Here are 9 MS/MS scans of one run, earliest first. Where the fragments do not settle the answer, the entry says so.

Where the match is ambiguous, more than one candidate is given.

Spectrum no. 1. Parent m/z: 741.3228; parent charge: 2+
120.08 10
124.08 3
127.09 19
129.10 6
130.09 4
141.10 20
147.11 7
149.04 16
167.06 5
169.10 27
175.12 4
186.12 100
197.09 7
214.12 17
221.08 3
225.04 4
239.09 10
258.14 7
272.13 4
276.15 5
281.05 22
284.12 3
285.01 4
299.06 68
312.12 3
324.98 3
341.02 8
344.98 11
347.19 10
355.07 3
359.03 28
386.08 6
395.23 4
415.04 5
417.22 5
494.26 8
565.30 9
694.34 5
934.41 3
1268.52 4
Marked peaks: y1 = 147.11, y2 = 276.15, y3 = 347.19, y4 = 494.26, y5 = 565.30, y6 = 694.34, y11 = 1268.52, b2 = 214.12, y1-H2O = 129.10, y1-NH3 = 130.09, y2-H2O = 258.14, y8-NH3 = 934.41, b2-NH3 = 197.09, b3-NH3 = 284.12, a2 = 186.12, imm F = 120.08
Best candidate: NVSDDQEEAFAEK
Match probability: 0.99
Formula: C61H92N16O27 | Taxon: Priestia megaterium

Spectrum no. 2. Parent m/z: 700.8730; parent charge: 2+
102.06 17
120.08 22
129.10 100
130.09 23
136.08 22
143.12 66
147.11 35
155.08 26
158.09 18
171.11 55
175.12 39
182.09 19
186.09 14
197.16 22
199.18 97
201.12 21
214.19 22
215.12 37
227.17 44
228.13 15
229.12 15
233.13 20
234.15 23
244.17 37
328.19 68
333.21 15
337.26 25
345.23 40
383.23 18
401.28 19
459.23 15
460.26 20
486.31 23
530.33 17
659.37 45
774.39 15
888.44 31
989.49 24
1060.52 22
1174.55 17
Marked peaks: y1 = 175.12, y3 = 401.28, y4 = 530.33, y5 = 659.37, y6 = 774.39, y7 = 888.44, y8 = 989.49, y9 = 1060.52, y10 = 1174.55, b2 = 227.17, y1-NH3 = 158.09, a2 = 199.18, imm E = 102.06
Best candidate: ILNATNDEELIR
Match probability: 0.99
Formula: C59H101N17O22 | Taxon: Priestia megaterium

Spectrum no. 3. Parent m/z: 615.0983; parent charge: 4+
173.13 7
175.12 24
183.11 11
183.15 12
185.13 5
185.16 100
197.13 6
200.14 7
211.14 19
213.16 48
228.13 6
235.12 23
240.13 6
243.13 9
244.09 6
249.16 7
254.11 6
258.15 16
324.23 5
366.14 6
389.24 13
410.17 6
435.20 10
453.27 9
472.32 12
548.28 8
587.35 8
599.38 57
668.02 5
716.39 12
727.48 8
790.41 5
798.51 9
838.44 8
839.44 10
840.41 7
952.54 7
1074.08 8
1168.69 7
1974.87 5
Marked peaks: y3 = 389.24, y5 = 599.38, y7 = 798.51, y10 = 1168.69, b2 = 213.16, y2-H2O = 258.15, a2 = 185.16, int(PI-CO) = 183.15, int(AK) = 200.14, int(PI) = 211.14, int(VGA) = 228.13, int(PH) = 235.12, int(EI) = 243.13, int(PIL) = 324.23, int(PHAE) = 435.20, int(PILE) = 453.27, int(PHAEI) = 548.28
Best candidate: IVVGASNTPHAEILEQAKPILEK
Match probability: 0.90
Formula: C110H185N29O34 | Taxon: Priestia megaterium

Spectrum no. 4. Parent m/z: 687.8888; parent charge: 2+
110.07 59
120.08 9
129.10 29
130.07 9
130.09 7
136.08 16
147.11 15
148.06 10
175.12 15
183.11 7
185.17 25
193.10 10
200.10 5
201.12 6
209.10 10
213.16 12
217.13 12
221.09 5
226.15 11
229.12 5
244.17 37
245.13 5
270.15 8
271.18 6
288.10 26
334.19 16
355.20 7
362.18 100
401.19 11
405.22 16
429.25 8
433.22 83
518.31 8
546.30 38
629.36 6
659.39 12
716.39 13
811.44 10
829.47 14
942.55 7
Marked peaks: y1 = 147.11, y2 = 244.17, y4 = 429.25, y6 = 629.36, y7 = 716.39, y8 = 829.47, y9 = 942.55, b3 = 362.18, b4 = 433.22, b5 = 546.30, b6 = 659.39, y1-H2O = 129.10, y1-NH3 = 130.09, y2-H2O = 226.15, y3-NH3 = 355.20, a3 = 334.19, a4 = 405.22, a5 = 518.31, int(LS-H2O) = 183.11, int(LS) = 201.12, int(HA) = 209.10, imm H = 110.07
Best candidate: (pyro)-QIHALLSTVGQPK
Match probability: 0.50
Could also be: (pyro)-QIHALISTVGQPK, probability 0.50
The sequence fits with Ile and with Leu.

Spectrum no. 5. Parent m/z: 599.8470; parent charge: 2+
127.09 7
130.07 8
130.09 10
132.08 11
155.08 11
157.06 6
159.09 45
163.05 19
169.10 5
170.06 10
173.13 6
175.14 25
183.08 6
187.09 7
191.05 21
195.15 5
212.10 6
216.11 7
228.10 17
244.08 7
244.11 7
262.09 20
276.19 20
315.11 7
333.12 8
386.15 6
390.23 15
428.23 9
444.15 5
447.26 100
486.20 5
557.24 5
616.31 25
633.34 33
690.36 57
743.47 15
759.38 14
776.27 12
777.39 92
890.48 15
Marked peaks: y7 = 743.47, b2 = 155.08, y1-NH3 = 130.09, a2 = 127.09
Best candidate: GPMGLPALTTIK
Match probability: 0.60

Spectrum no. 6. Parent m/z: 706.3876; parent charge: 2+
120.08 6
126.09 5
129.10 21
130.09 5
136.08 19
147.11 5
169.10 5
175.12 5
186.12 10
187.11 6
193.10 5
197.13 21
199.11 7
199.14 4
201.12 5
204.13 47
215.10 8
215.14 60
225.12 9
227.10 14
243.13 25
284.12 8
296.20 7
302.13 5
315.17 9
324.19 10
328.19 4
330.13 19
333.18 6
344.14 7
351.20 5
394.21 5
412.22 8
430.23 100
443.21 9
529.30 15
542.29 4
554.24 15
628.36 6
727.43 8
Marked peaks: y1 = 147.11, y2 = 204.13, y3 = 333.18, y4 = 430.23, y5 = 529.30, y6 = 628.36, y7 = 727.43, b2 = 243.13, y1-H2O = 129.10, y1-NH3 = 130.09, y2-H2O = 186.12, y2-NH3 = 187.11, y3-H2O = 315.17, y4-H2O = 412.22, b2-H2O = 225.12, b3-H2O = 324.19, b5-H2O = 554.24, a2 = 215.14, int(VP) = 197.13, int(PE-CO) = 199.11, int(VV) = 199.14, int(VD) = 215.10, int(PE) = 227.10, int(PEG) = 284.12, int(VVP) = 296.20, int(LVD) = 328.19, int(VDD) = 330.13, int(DDI) = 344.14, int(LVDD) = 443.21
Best candidate: ELVDDIVVVPEGK
Match probability: 0.99
Formula: C63H106N14O22 | Taxon: Priestia megaterium

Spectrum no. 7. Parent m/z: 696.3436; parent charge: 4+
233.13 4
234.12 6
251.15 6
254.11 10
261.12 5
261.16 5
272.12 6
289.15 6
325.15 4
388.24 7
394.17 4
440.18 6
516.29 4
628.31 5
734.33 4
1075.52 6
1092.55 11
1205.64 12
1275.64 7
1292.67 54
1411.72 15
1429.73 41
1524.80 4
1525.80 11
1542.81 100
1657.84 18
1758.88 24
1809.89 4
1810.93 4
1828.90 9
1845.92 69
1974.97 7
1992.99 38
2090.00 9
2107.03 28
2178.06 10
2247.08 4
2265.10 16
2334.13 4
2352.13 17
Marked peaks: y3 = 388.24, y9 = 1092.55, y10 = 1205.64, y11 = 1292.67, y12 = 1429.73, y13 = 1542.81, y14 = 1657.84, y15 = 1758.88, y16 = 1845.92, y17 = 1992.99, y18 = 2107.03, y19 = 2178.06, y20 = 2265.10, y21 = 2352.13, y5-NH3 = 628.31, y9-NH3 = 1075.52, y11-NH3 = 1275.64, y12-H2O = 1411.72, y13-H2O = 1524.80, y16-NH3 = 1828.90, y17-H2O = 1974.97, y18-NH3 = 2090.00, y20-H2O = 2247.08, y21-H2O = 2334.13, int(LH) = 251.15
Best candidate: GIYPSSANFSTDLHSLGQYVQEGRR
Match probability: 0.99
Formula: C121H184N36O40 | Taxon: Priestia megaterium

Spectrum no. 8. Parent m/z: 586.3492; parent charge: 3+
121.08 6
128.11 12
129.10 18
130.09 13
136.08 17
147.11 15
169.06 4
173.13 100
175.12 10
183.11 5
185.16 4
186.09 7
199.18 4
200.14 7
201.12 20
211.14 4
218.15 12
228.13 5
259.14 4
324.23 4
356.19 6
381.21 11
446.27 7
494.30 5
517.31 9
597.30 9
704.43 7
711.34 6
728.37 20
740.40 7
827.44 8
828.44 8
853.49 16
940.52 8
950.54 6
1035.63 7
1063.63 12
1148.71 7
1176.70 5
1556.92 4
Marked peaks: y1 = 147.11, y2 = 218.15, y3 = 381.21, y4 = 494.30, y6 = 704.43, y13 = 1556.92, b2 = 201.12, y1-H2O = 129.10, y1-NH3 = 130.09, y2-H2O = 200.14, b2-H2O = 183.11, a2 = 173.13, int(PI) = 211.14, int(IN) = 228.13, int(PIL) = 324.23, int(INQ) = 356.19, imm Y = 136.08
Best candidate: SIINQLLRDPILYAK
Match probability: 0.90
Formula: C81H137N21O22 | Taxon: Priestia megaterium

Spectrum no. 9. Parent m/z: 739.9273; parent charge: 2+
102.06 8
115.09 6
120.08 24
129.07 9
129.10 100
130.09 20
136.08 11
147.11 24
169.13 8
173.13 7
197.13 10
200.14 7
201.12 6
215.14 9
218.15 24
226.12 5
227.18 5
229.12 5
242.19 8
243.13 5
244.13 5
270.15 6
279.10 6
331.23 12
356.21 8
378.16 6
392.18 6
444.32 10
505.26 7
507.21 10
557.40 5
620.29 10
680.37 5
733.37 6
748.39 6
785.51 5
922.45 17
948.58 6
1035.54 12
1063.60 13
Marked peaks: y1 = 147.11, y2 = 218.15, y3 = 331.23, y4 = 444.32, y5 = 557.40, y7 = 785.51, y8 = 948.58, y9 = 1063.60, b8 = 922.45, b9 = 1035.54, y1-H2O = 129.10, y1-NH3 = 130.09, y2-H2O = 200.14, y2-NH3 = 201.12, b3-H2O = 270.15, int(DYV) = 378.16, int(YVE) = 392.18, int(YVEI) = 505.26, int(DYVE) = 507.21, imm E = 102.06, imm Y = 136.08
Best candidate: SSLKDYVEILLAK
Match probability: 0.99
Formula: C68H115N15O21 | Taxon: Priestia megaterium

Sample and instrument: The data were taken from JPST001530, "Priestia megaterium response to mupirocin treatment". Sample from Priestia megaterium NBRC 15308 = ATCC 14581. Conditions of this sample: strain: NBRC 15308 (ATCC 14581). Enzyme used for proteolysis: trypsin. Analysis was carried out on Q Exactive.